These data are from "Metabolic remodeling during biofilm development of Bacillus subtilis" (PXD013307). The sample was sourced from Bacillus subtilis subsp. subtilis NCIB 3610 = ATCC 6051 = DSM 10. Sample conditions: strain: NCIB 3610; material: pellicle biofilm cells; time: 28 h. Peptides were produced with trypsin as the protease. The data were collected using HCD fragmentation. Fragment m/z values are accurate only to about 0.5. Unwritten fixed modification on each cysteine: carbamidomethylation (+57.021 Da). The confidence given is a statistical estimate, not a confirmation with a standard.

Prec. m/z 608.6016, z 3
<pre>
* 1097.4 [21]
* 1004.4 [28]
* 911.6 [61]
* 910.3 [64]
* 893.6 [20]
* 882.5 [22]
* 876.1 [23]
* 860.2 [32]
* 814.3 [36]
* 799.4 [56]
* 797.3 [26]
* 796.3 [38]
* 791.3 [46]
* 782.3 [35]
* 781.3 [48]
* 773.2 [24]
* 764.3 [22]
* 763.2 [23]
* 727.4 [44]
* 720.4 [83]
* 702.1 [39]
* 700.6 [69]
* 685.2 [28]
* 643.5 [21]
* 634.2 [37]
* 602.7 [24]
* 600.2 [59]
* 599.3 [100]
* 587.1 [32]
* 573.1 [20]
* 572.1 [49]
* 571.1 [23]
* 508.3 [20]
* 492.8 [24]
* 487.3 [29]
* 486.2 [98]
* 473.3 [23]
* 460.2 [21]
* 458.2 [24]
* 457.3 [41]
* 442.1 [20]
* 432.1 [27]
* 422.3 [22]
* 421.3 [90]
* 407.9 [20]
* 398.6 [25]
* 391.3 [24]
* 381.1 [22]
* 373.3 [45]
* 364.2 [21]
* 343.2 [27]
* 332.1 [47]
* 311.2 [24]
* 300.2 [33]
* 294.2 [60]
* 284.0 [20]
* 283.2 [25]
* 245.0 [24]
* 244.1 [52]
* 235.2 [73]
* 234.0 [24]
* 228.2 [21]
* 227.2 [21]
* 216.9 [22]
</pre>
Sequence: HPDAPSDASM[Oxidation]NLDYFK (99%)
Chemical formula: C79H114N20O28S | Monoisotopic mass: 1822.7832 Da | Precursor error: -0.1 ppm | Matched intensity: 25% | Backbone bonds with an ion: 8 of 15 | From protein: N-acetyl-S-(2-succino)cysteine monooxygenase (scmK, P54950) | Location: 26-41
Fragment annotation: 235.2 b2 | 294.2 y2 | 332.1 b3-H2O | 343.2 y5^2 | 421.3 b4 | 422.3 b4 13C | 457.3 y3 | 508.3 y8-H2O^2 | 602.7 parent-H2O^3 | 720.4 b7 | 791.3 b8 | 799.4 y6